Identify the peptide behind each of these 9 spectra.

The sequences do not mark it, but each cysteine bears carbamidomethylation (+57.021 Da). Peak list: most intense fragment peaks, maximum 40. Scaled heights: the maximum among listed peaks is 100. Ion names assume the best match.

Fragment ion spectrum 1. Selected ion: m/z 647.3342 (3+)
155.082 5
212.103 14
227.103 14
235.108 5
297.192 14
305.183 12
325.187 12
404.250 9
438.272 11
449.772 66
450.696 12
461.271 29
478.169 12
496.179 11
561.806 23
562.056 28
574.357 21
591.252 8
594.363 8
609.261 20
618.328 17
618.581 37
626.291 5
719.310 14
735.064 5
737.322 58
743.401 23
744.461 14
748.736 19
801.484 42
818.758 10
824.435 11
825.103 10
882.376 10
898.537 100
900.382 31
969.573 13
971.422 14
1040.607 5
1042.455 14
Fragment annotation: 305.183 y3 +GTK; 404.250 y4 +V; 461.271 y5 +G; 574.357 y6 +I; 744.461 y8 +GL; 801.484 y9 +G; 898.537 y10 +P; 449.772 y10²⁺; 969.573 y11 +A; 1040.607 y12 +A; 496.179 b4; 609.261 b5 +L; 737.322 b6 +Q; 900.382 b7 +Y; 450.696 b7²⁺; 971.422 b8 +A; 1042.455 b9 +A; 478.169 b4-H2O; 591.252 b5-H2O; 719.310 b6-H2O; 882.376 b7-H2O; 155.082 int(PG); 212.103 int(PGG); 235.108 int(YA); 325.187 int(PGGL); 438.272 int(PGGLI)
Candidate sequences:
1) EHNDLQYAAPGGLIGVGTK	99%
Monoisotopic mass: 1938.9799 Da; Order taken from the database: E1-D4, G12-L13, G17-K19

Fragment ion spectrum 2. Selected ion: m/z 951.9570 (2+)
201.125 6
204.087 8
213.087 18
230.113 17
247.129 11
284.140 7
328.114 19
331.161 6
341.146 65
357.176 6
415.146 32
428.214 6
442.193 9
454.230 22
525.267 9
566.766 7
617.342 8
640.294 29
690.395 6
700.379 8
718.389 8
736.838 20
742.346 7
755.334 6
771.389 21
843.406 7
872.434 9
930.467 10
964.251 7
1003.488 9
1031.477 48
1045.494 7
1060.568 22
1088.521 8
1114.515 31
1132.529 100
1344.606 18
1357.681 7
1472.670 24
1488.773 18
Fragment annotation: 247.129 y2 +DL; 771.389 y7; 872.434 y8 +T; 1488.773 y13; 415.146 b4; 755.334 b7 +PSR; 1031.477 b9 +YI; 1132.529 b10 +T; 566.766 b10²⁺; 1344.606 b12 +PD; 1472.670 b13 +Q; 736.838 b13²⁺; 1114.515 b10-H2O; 1003.488 a9; 213.087 int(PD); 328.114 int(PDD); 341.146 int(PDQ); 357.176 int(DQL); 428.214 int(DQLA); 442.193 int(TPDQ); 454.230 int(PDQL); 525.267 int(PDQLA); 617.342 int(PSRYI); 640.294 int(PDQLAD); 718.389 int(PSRYIT)
Candidate sequences:
1) SPDDPSRYITPDQLADL	90%
Monoisotopic mass: 1901.9007 Da; Protein: Alpha-enolase (Eno1, P17182); Species: Mus musculus; Order taken from the database: S1-D4, P5-R7, Y8-I9, P11-D12, L14-A15, D16-L17

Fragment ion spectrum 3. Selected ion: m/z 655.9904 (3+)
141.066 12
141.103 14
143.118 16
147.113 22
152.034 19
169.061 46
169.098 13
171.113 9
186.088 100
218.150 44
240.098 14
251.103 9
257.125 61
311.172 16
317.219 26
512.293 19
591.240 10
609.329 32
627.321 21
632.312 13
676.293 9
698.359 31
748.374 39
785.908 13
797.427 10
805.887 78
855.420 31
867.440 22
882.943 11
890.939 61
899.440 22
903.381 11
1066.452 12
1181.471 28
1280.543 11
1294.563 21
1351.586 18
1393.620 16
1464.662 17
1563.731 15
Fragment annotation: 147.113 y1 +K; 218.150 y2 +A; 317.219 y3 +V; 609.329 y11²⁺; 748.374 y13²⁺ +YD; 805.887 y14²⁺ +D; 855.420 y15²⁺ +V; 890.939 y16²⁺ +A; 186.088 b2 +GQ; 257.125 b3 +A; 169.061 b2-NH3; 240.098 b3-NH3; 143.118 int(AV-CO); 171.113 int(AV)
Candidate sequences:
1) GQAVDYDGSRTQEEIVAK	90%
Monoisotopic mass: 1964.9439 Da; Protein: Protein disulfide-isomerase A4 (Pdia4, P08003); Species: Mus musculus; Order taken from the database: G1-Q2, Y6-D7, G8-I15

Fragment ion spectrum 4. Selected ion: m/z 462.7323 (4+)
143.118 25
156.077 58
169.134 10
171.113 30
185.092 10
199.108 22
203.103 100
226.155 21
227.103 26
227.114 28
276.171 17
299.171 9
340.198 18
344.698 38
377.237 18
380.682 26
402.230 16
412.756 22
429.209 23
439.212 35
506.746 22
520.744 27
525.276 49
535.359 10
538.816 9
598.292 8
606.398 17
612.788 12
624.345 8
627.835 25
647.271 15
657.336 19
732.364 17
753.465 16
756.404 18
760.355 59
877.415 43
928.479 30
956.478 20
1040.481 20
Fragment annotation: 156.077 y1 +H; 227.114 y2 +A; 340.198 y3 +L; 525.276 y5 +GQ; 624.345 y6 +V; 877.415 b7; 439.212 b7²⁺; 1040.481 b8 +Y; 520.744 b8²⁺; 612.788 b10²⁺ +PS; 598.292 b5-NH3; 299.171 int(GQL)
Candidate sequences:
1) KRSNEFDYPSVGQLAH	90%
Monoisotopic mass: 1846.8962 Da; Protein: Integrin beta-2 (Itgb2, P11835); Species: Mus musculus; Order taken from the database: K1-D7, P9-S10, G12-Q13

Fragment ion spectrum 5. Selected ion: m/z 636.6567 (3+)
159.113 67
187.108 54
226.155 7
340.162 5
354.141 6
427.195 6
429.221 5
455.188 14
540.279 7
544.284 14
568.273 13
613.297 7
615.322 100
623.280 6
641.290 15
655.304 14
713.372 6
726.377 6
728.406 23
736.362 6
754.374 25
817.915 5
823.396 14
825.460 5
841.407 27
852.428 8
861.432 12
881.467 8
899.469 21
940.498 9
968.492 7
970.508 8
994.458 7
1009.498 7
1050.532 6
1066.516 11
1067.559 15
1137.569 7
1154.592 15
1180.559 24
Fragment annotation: 544.284 y5; 615.322 y6 +A; 728.406 y7 +I; 899.469 y9 +GN; 970.508 y10 +A; 1067.559 y11 +P; 1154.592 y12 +S; 187.108 b2 +SV; 641.290 b6; 754.374 b7 +I; 841.407 b8 +S; 1009.498 b10 +PA; 1066.516 b11 +G; 1180.559 b12 +N; 817.915 b16²⁺; 861.432 b17²⁺ +S; 881.467 y9-H2O; 1050.532 y11-NH3; 1137.569 y12-NH3; 623.280 b6-H2O; 736.362 b7-H2O; 823.396 b8-H2O; 852.428 b17-H2O²⁺; 159.113 a2; 613.297 a6; 726.377 a7; 340.162 int(PAGN); 354.141 int(TDH); 429.221 int(ARNS); 455.188 int(TTDH)
Candidate sequences:
1) SVTTDHISPAGNIARNSPA	99%
Monoisotopic mass: 1906.9497 Da; Protein: Cytoplasmic aconitate hydratase (Aco1, P28271); Species: Mus musculus; Order taken from the database: S1-V2, T3-H6, R15-N16, P18-A19

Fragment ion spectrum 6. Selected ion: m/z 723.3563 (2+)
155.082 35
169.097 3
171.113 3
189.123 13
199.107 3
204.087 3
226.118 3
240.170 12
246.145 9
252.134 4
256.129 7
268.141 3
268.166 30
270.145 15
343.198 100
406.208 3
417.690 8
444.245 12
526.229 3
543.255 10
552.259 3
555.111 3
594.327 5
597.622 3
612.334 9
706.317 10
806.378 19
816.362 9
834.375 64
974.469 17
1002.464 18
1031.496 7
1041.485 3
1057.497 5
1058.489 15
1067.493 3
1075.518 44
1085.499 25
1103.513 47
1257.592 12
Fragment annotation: 189.123 y2 +LG; 246.145 y3 +G; 343.198 y4 +P; 444.245 y5 +T; 612.334 y7 +PA; 543.255 b4; 706.317 b5 +Y; 834.375 b6 +Q; 417.690 b6²⁺; 1002.464 b8 +PA; 1103.513 b9 +T; 552.259 b9²⁺; 1257.592 b11 +PG; 171.113 y2-H2O; 594.327 y7-H2O; 268.141 b2-NH3; 526.229 b4-NH3; 816.362 b6-H2O; 1085.499 b9-H2O; 806.378 a6; 974.469 a8; 1075.518 a9; 155.082 int(PG); 169.097 int(PA); 199.107 int(TP); 226.118 int(QP); 252.134 int(PAT-H2O); 256.129 int(TPG); 268.166 int(PGL); 270.145 int(PAT)
Candidate sequences:
1) QREEYQPATPGLG	99%
Monoisotopic mass: 1444.6947 Da; Protein: Transmembrane emp24 domain-containing protein 9 (Tmed9, Q99KF1); Species: Mus musculus; Order taken from the database: Q1-E4, P7-A8, L12-G13

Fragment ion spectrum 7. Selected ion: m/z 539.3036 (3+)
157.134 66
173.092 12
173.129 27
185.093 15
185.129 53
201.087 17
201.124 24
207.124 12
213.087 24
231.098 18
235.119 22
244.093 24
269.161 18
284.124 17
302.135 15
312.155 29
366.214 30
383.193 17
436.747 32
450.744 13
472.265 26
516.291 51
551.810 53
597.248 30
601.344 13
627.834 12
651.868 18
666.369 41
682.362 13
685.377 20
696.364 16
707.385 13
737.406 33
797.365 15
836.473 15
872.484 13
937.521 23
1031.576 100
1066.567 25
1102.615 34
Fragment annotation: 269.161 y2 +HL; 366.214 y3 +P; 1031.576 y10; 516.291 y10²⁺; 1102.615 y11 +A; 551.810 y11²⁺; 601.344 y12²⁺ +V; 651.868 y13²⁺ +T; 185.129 b2 +LA; 707.385 y14-H2O²⁺; 157.134 a2; 173.092 int(AE-CO); 173.129 int(TV-CO); 201.087 int(AE); 201.124 int(TV); 207.124 int(PH-CO); 213.087 int(ET-H2O); 231.098 int(ET); 235.119 int(PH); 284.124 int(AET-H2O); 302.135 int(AET)
Candidate sequences:
1) LAETVAPAVRGANPHL	90%
Monoisotopic mass: 1614.8842 Da; Protein: Extended synaptotagmin-1 (Esyt1, Q3U7R1); Species: Mus musculus; Order taken from the database: L1-A2, P7-N13, H15-L16

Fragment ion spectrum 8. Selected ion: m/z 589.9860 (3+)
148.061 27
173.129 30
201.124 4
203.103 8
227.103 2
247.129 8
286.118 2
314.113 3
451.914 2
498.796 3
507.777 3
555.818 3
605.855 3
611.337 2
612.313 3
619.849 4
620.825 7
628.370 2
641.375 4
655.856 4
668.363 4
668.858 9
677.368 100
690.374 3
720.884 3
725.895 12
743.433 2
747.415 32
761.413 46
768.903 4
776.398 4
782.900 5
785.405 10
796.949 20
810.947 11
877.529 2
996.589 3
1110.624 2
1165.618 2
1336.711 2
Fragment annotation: 148.061 y1 +E; 247.129 y2 +V; 619.849 b10²⁺; 677.368 b11²⁺ +D; 725.895 b12²⁺ +P; 761.413 b13²⁺ +A; 810.947 b14²⁺ +V; 611.337 b10-NH3²⁺; 1336.711 b11-NH3; 668.363 b11-H2O²⁺; 668.858 b11-NH3²⁺; 227.103 int(PE)
Candidate sequences:
1) LPETFRRPQIDPAVE	90%
Monoisotopic mass: 1766.9315 Da; Protein: Stromal membrane-associated protein 2 (Smap2, Q7TN29); Species: Mus musculus; Order taken from the database: L1-I10

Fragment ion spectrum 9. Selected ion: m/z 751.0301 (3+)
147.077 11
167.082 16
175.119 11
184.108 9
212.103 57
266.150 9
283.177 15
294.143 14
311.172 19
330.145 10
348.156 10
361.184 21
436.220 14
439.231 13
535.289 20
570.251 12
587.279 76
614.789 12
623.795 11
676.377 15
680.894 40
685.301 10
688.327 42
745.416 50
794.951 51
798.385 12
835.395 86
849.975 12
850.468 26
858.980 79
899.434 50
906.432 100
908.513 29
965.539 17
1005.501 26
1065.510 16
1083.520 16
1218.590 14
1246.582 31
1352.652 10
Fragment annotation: 175.119 y1 +R; 361.184 y3 +GE; 587.279 y5 +PE; 294.143 y5²⁺; 688.327 y6 +T; 835.395 y7 +F; 906.432 y8 +A; 1005.501 y9 +V; 1352.652 y12 +PSY; 685.301 b6; 798.385 b7 +I; 899.434 b8 +T; 1083.520 b10 +PS; 1246.582 b11 +Y; 623.795 b11²⁺; 570.251 y5-NH3; 1065.510 b10-H2O; 614.789 b11-H2O²⁺; 330.145 a3; 1218.590 a11; 348.156 int(PSY)
Candidate sequences:
1) NDQGNRITPSYVAFTPEGER	99%
Monoisotopic mass: 2250.0665 Da; Protein: Endoplasmic reticulum chaperone BiP (Hspa5, P20029); Species: Mus musculus; Order taken from the database: N1-R6, P9-S10, P16-E17, G18-E19

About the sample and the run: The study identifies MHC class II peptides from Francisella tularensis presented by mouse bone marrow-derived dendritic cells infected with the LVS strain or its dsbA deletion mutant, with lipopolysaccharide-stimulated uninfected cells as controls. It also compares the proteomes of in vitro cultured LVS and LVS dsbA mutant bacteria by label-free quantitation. A protease was not used on the sample before the peptides were measured. What were the spectra measured on? Q Exactive.